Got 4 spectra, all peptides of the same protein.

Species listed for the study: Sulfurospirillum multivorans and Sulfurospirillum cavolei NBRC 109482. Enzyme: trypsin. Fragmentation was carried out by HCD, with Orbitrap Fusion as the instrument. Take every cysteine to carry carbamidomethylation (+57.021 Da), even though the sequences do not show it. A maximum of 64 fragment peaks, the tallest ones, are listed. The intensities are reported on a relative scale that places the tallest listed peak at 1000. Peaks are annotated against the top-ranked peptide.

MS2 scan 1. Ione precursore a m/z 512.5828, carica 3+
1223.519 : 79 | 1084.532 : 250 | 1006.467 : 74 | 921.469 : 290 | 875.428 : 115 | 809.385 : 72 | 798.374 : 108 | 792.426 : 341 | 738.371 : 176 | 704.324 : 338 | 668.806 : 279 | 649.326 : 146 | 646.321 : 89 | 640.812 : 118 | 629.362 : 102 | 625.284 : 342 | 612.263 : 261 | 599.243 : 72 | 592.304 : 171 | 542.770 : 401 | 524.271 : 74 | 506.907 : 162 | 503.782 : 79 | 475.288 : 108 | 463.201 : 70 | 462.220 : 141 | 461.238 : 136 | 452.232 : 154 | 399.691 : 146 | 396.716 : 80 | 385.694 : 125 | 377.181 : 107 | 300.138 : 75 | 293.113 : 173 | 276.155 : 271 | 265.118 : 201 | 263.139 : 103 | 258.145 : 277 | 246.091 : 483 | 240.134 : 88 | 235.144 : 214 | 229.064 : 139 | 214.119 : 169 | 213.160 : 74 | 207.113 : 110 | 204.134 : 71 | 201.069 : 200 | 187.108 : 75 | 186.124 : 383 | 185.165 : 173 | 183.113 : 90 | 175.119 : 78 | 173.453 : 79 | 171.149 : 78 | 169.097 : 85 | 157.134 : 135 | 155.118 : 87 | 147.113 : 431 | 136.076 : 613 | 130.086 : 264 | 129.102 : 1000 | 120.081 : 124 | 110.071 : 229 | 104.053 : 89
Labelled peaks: imm M = 104.053 | imm H = 110.071 | y(1)-H2O = 129.102 | y(1)-NH3 = 130.086 | imm Y = 136.076 | y(1) = 147.113 | b(2)-NH3 = 183.113 | y(2)-H2O = 258.145 | y(2) = 276.155 | b(7)++ = 399.691 | y(4) = 462.220 | p-NH3+++ = 506.907 | y(10)++ = 612.263 | y(5) = 625.284 | y(11)++ = 668.806 | y(12)++ = 704.324 | y(6) = 738.371 | b(7) = 798.374 | y(7) = 875.428 | y(8) = 1006.467 | y(10) = 1223.519
ID: KALGCMHIYGEEK, probability 0.99

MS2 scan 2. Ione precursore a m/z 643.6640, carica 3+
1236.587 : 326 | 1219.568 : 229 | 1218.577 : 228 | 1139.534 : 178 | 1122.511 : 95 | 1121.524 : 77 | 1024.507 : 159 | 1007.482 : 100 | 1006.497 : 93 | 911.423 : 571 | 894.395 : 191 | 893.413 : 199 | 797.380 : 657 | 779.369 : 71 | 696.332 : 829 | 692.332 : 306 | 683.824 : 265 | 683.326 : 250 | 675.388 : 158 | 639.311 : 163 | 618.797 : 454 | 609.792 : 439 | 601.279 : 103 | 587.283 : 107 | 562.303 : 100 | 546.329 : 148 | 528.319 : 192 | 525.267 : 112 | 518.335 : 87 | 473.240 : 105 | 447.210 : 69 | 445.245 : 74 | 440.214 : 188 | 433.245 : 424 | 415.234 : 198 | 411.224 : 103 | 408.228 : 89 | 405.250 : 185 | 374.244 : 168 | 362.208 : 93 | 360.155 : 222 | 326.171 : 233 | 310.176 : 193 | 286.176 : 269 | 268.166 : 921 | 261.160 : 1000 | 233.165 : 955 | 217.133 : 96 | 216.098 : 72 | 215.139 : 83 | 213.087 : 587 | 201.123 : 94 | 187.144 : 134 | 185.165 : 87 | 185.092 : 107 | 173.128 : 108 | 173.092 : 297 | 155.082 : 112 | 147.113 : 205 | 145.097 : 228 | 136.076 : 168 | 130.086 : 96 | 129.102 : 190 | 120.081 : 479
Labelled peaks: imm F = 120.081 | y(1)-H2O = 129.102 | y(1)-NH3 = 130.086 | imm Y = 136.076 | a(2) = 145.097 | y(1) = 147.113 | b(2)-H2O = 155.082 | b(2) = 173.092 | int. PD-CO = 185.092 | int. TI-CO = 187.144 | int. PD = 213.087 | int. TI = 215.139 | int. NT = 216.098 | int. IF-CO = 233.165 | int. IF = 261.160 | b(3)-H2O = 268.166 | b(3) = 286.176 | y(2) = 310.176 | int. PDL = 326.171 | int. FPD = 360.155 | int. TIF = 362.208 | int. IFI = 374.244 | a(4) = 405.250 | int. FIF = 408.228 | y(3) = 411.224 | b(4)-H2O = 415.234 | b(4) = 433.245 | int. PDLN = 440.214 | y(8)-H2O++ = 447.210 | int. IFPD = 473.240 | a(5) = 518.335 | y(4) = 525.267 | b(5)-H2O = 528.319 | b(5) = 546.329 | y(11)-H2O++ = 609.792 | y(11)++ = 618.797 | y(5) = 639.311 | b(6)-H2O = 675.388 | y(12)-H2O++ = 683.326 | y(12)-NH3++ = 683.824 | y(12)++ = 692.332 | y(6) = 696.332 | y(7)-H2O = 779.369 | y(7) = 797.380 | y(8)-H2O = 893.413 | y(8)-NH3 = 894.395 | y(8) = 911.423 | y(9)-H2O = 1006.497 | y(9)-NH3 = 1007.482 | y(9) = 1024.507 | y(10)-H2O = 1121.524 | y(10)-NH3 = 1122.511 | y(10) = 1139.534 | y(11)-H2O = 1218.577 | y(11)-NH3 = 1219.568 | y(11) = 1236.587
ID: ATIFIFPDLNTGNNTYK, probability 0.99

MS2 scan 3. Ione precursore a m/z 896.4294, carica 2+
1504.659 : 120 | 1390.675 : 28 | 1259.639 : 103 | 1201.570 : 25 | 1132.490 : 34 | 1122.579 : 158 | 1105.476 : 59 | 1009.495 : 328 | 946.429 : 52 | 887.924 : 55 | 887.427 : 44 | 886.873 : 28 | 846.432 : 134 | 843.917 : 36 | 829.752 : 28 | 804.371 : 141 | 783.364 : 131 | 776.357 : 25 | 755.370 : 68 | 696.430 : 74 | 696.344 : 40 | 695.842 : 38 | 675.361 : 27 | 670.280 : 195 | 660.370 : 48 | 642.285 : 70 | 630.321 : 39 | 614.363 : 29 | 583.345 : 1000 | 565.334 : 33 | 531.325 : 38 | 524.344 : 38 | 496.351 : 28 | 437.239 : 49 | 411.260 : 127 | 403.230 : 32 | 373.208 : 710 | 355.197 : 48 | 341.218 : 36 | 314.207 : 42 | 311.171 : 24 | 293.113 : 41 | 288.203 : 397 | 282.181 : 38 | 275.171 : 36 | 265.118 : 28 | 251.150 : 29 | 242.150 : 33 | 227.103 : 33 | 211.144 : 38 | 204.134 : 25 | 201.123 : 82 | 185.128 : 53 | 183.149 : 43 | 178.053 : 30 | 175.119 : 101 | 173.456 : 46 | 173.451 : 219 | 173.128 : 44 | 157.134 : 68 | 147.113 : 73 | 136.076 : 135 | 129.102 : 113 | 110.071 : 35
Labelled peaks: imm H = 110.071 | imm Y = 136.076 | a(2) = 157.134 | y(1) = 175.119 | b(2) = 185.128 | b(3) = 242.150 | int. HI = 251.150 | y(2) = 288.203 | y(3) = 403.230 | y(4) = 531.325 | y(10)++ = 630.321 | a(6) = 642.285 | y(5) = 660.370 | b(6) = 670.280 | y(11)++ = 695.842 | y(11)++ isotope = 696.344 | a(7) = 755.370 | b(7) = 783.364 | y(13)++ = 804.371 | y(7) = 846.432 | p-H2O++ = 887.427 | p-NH3++ = 887.924 | b(8) = 946.429 | y(8) = 1009.495 | y(9) = 1122.579 | b(10) = 1132.490 | y(10) = 1259.639 | y(11) = 1390.675 | b(13) = 1504.659
ID: ALGCMHIYGEEKDLR, probability 0.99

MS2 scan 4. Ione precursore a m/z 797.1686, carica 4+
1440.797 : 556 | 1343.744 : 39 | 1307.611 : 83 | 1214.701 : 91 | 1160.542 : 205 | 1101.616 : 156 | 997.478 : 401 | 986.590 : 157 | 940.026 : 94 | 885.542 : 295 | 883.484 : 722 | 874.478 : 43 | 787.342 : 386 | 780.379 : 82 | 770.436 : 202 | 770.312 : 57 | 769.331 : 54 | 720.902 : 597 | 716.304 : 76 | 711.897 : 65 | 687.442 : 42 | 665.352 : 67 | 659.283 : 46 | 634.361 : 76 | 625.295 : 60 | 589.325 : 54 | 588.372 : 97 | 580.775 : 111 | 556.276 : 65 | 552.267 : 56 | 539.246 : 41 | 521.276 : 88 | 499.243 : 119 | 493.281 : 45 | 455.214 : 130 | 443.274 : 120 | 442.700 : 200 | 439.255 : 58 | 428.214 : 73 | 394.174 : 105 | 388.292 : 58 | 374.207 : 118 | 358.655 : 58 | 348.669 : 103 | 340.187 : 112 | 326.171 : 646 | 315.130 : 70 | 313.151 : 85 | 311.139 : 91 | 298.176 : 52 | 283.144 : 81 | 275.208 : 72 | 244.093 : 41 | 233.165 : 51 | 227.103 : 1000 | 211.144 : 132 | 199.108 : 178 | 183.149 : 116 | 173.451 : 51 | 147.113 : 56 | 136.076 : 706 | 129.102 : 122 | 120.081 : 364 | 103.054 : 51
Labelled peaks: imm F = 120.081 | y(1)-H2O = 129.102 | imm Y = 136.076 | y(1) = 147.113 | int. PL-CO = 183.149 | int. TP = 199.108 | int. PL = 211.144 | int. PE = 227.103 | b(2) = 244.093 | y(2) = 275.208 | int. YF-CO = 283.144 | int. PTV = 298.176 | int. YF = 311.139 | b(3) = 315.130 | int. PEV = 326.171 | int. LPE = 340.187 | int. PLY = 374.207 | y(3) = 388.292 | b(4) = 428.214 | int. LPEV = 439.255 | y(8)++ = 443.274 | int. EVPE = 455.214 | int. PLYF = 521.276 | b(5)-NH3 = 539.246 | int. PEVPE = 552.267 | b(5) = 556.276 | y(5) = 588.372 | y(16)+++ = 589.325 | int. PLYFL = 634.361 | int. PEVPEL = 665.352 | y(6) = 687.442 | y(13)-H2O++ = 711.897 | b(6) = 716.304 | y(13)++ = 720.902 | b(7)-H2O = 769.331 | b(7)-NH3 = 770.312 | y(14)++ = 770.436 | b(7) = 787.342 | y(16)-H2O++ = 874.478 | y(16)++ = 883.484 | y(8) = 885.542 | y(17)++ = 940.026 | y(9) = 986.590 | b(9) = 997.478 | y(10) = 1101.616 | b(10) = 1160.542 | y(11) = 1214.701 | b(11) = 1307.611 | y(12) = 1343.744 | y(13) = 1440.797
ID: QDALQCAPLYFLPEVPELDTPTVAEIKK, probability 0.99

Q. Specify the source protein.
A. Phosphate acetyltransferase (pta, A0AA86DY27, Sulfurospirillum multivorans).

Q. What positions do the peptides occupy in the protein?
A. QDALQCAPLYFLPEVPELDTPTVAEIKK (190-217), KALGCMHIYGEEK (217-229), ALGCMHIYGEEKDLR (218-232), ATIFIFPDLNTGNNTYK (633-649).

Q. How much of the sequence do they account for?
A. In residues: 60 of 702, or 9%.